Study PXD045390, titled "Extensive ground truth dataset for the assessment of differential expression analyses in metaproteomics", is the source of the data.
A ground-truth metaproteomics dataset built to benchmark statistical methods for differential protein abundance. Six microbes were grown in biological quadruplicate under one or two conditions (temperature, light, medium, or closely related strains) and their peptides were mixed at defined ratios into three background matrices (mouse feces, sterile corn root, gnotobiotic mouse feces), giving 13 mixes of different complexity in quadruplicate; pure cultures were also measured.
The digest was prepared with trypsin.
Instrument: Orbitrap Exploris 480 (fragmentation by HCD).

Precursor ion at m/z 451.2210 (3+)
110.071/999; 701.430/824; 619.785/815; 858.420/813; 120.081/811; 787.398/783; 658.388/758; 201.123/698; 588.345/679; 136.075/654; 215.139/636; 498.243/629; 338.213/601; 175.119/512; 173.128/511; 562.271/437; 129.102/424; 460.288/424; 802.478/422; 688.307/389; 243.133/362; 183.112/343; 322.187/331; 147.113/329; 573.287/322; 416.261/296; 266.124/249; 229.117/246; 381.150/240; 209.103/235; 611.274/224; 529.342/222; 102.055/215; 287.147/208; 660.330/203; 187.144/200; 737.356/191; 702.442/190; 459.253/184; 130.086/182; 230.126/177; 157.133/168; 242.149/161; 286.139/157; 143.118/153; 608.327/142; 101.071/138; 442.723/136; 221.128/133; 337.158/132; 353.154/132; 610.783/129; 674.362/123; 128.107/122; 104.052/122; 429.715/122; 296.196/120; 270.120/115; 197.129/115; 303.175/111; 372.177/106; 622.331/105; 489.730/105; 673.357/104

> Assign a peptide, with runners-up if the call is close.
LDGAHAVDNHFR, probability 99%

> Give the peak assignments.
imm H 110.071 | imm F 120.081 | y1 175.119 | a2 201.123 | internal-AH 209.103 | b2 229.117 | y3^2 230.126 | internal-GAH 266.124 | b3 286.139 | y4^2 287.147 | y2 322.187 | internal-GAHA 337.158 | internal-DGAH 381.150 | y7^2 429.715 | y8-17^2 489.730 | y8^2 498.243 | y10^2 562.271 | y4 573.287 | y11-18^2 610.783 | y11-17^2 611.274 | y11^2 619.785 | y5 688.307 | y7 858.420

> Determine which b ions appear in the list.
b2 and b3.

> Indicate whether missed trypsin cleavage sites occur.
None were missed.